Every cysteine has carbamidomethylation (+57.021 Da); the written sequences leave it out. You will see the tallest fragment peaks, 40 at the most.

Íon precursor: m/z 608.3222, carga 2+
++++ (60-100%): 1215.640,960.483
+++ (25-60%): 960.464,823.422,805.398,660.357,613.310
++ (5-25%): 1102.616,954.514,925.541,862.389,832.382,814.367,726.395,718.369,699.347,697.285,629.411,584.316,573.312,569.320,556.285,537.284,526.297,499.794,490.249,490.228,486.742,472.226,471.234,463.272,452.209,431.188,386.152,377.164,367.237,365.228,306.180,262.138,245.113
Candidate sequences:
* AAIHYGILDDK (0.99)
Calculated monoisotopic mass: 1214.6295 Da | Precursor mass error: +0.3 ppm | Share of listed intensity explained: 63% | Backbone bonds with an ion: 8 of 10 | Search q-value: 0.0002 | Source protein: Cysteine-rich secretory protein LCCL domain-containing 2 (CRISPLD2, Q9H0B8) | Protein positions: 334-344 | Stretches of unproven order: D10-K11
Fragment matches:
245.113  y2-NH3
262.138  y2
377.164  y3
471.234  int(IHYG)
472.226  y8-NH3++
490.249  y4
537.284  y9++
556.285  b5
613.310  b6
660.357  y6
726.395  b7
805.398  y7-H2O
823.422  y7
954.514  b9
960.483  y8
1215.640  prec

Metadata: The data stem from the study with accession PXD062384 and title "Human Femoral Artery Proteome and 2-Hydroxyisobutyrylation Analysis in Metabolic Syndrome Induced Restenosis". Taxon: Homo sapiens. The peptides result from digestion with trypsin. Analysis was carried out on timsTOF Pro. Fragments with a clear isotope pattern were recalculated as singly charged ions.